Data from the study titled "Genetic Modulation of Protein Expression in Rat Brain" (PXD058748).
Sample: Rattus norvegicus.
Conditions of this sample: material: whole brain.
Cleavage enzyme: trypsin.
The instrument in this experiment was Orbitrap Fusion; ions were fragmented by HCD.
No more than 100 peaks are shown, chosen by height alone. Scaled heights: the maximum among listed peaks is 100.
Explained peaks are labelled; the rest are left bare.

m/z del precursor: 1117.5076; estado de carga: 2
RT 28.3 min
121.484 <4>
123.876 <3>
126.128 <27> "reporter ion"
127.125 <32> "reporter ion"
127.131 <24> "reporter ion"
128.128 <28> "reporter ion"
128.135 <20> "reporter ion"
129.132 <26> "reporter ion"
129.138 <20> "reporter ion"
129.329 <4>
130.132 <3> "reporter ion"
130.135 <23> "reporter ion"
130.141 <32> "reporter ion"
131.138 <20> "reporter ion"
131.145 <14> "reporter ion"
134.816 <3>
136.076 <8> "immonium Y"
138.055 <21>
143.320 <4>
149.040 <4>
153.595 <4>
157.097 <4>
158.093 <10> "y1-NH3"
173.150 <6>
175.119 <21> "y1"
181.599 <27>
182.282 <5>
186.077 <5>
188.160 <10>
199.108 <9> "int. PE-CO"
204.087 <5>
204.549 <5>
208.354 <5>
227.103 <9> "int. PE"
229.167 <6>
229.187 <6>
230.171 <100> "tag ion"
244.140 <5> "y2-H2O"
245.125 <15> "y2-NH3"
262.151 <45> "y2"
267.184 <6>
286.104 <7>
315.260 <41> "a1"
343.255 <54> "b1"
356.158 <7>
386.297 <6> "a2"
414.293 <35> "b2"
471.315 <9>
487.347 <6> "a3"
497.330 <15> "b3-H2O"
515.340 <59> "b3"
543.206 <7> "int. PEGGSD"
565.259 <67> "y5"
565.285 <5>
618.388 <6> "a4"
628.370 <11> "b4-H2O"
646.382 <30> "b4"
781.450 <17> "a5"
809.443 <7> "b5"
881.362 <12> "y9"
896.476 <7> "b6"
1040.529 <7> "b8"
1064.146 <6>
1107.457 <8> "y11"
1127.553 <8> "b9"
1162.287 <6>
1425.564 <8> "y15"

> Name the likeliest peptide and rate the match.
[TMT6plex]-LATMYSSGSPEGGSDSSESR 99%